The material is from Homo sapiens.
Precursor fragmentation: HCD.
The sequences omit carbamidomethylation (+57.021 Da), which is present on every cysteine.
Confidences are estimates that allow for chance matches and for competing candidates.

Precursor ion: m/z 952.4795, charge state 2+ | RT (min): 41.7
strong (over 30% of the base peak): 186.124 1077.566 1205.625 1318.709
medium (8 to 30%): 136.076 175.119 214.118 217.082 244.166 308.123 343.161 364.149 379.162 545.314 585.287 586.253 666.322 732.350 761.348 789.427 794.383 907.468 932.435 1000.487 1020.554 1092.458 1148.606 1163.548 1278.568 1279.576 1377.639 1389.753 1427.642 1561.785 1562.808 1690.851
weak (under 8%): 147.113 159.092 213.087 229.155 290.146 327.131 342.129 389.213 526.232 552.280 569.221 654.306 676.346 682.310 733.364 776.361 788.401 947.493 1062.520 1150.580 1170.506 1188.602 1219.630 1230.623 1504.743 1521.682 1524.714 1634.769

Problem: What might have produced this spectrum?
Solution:
* NVEGDALGAGLLQNYVDR 0.99

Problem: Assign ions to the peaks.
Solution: 136.076 = Y immonium | 175.119 = y1 | 186.124 = a2 | 214.118 = b2 | 290.146 = y2 | 343.161 = b3 | 389.213 = y3 | 552.280 = y4 | 569.221 = b6-NH3 | 586.253 = b6 | 666.322 = y5 | 682.310 = b7-NH3 | 776.361 = y6-H2O | 794.383 = y6 | 907.468 = y7 | 1020.554 = y8 | 1077.566 = y9 | 1148.606 = y10 | 1188.602 = y11-NH3 | 1205.625 = y11 | 1318.709 = y12 | 1389.753 = y13 | 1561.785 = y15 | 1690.851 = y16